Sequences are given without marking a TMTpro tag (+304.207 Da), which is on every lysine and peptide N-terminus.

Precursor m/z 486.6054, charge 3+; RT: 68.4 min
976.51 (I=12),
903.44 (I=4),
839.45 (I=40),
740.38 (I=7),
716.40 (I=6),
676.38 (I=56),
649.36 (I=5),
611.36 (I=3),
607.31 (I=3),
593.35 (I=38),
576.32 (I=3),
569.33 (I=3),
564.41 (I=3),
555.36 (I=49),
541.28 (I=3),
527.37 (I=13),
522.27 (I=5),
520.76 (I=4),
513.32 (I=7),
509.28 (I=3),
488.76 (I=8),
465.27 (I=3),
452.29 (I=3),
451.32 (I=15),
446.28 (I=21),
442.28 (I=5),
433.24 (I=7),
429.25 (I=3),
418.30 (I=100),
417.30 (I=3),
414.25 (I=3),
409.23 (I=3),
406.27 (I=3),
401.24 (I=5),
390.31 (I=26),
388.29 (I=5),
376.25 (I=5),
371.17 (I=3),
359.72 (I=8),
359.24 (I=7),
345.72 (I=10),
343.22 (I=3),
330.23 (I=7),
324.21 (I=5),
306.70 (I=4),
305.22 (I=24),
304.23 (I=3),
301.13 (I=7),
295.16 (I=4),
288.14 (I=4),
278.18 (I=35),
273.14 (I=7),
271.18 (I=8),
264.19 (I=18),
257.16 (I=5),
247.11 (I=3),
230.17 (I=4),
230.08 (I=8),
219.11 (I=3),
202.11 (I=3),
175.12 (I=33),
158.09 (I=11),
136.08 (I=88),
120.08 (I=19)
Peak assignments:
y1: 175.12
y3: 359.24
y4: 446.28
y5: 593.35
y6: 740.38
y7: 903.44
y8^2: 520.76
b1: 418.30
b2: 555.36
b2^2: 278.18
b3^2: 359.72
b4^2: 433.24
y1-NH3: 158.09
y2-NH3: 271.18
y4-NH3: 429.25
y5-NH3: 576.32
y6-CH4SO: 676.38
y7-CH4SO: 839.45
y8-CH4SO: 976.51
y8-CH4SO^2: 488.76
b6-H2O^2: 541.28
a1: 390.31
a2: 527.37
parent-CH4SO^3: 465.27
HY-CO internal: 273.14
HY internal: 301.13
imm. F: 120.08
imm. Y: 136.08
tag ion: 305.22
Call: LHYM[Oxidation]FSALR [firm, 99%]
Modified residues: oxidation on M4
Molecular formula: C61[13C]7H105N15[15N]2O16S
Intensity explained: 79%
Bonds covered: 7 of 8
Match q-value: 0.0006
Species: Mus musculus
Precursor neutral mass: 1456.794 Da
Stretches of unproven order: A7-L8

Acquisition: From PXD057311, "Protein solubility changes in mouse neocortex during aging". The sample was obtained from Mus musculus. Sample conditions: run type: fraction series; material: neocortex; fraction: basic pH fraction 20. Proteins were digested with trypsin. Mass spectrometer: Orbitrap Exploris 480. Fragmentation method: HCD.